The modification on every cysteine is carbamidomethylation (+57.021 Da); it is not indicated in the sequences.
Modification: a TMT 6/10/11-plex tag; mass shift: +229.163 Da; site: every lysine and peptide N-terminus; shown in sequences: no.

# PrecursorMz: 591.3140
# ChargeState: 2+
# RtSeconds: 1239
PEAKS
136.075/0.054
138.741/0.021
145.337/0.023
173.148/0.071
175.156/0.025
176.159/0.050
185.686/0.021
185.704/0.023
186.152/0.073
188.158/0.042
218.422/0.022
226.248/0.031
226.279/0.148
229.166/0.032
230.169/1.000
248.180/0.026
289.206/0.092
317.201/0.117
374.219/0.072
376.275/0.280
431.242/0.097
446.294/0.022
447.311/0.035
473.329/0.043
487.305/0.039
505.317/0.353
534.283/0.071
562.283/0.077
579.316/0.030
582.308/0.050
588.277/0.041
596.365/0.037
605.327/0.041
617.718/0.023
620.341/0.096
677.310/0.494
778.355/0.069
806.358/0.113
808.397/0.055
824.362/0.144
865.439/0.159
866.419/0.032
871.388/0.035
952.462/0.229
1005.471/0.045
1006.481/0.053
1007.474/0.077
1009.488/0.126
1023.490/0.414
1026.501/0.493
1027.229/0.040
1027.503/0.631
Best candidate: SGGMDEK
ID confidence: 99%
Competing matches: none in contention
Share of listed intensity explained: 46%; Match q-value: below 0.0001; Protein: Leukocyte surface antigen CD47 (CD47, Q08722); Location: 169-175; Observed mass: 1180.613 Da; Stretches of unproven order: none
Identified fragments:
cleaved tag 230.169
a1 289.206
b1 317.201
b2 374.219
y1 376.275
b3 431.242
y2-H2O 487.305
y2 505.317
b4 562.283
parent-H2O^2+ 582.308
y3 620.341
b5 677.310
a6 778.355
b6 806.358
y5 808.397

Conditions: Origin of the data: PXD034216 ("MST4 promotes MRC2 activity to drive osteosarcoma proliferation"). The sample was obtained from Homo sapiens. Conditions of this sample: strain: SaOS-2; material: osteosarcoma cells; tmt mix: MST4 overexpression and empty vector control, three replicates each. Protein cleavage by trypsin. Fragment spectra were generated by HCD and measured on Orbitrap Fusion.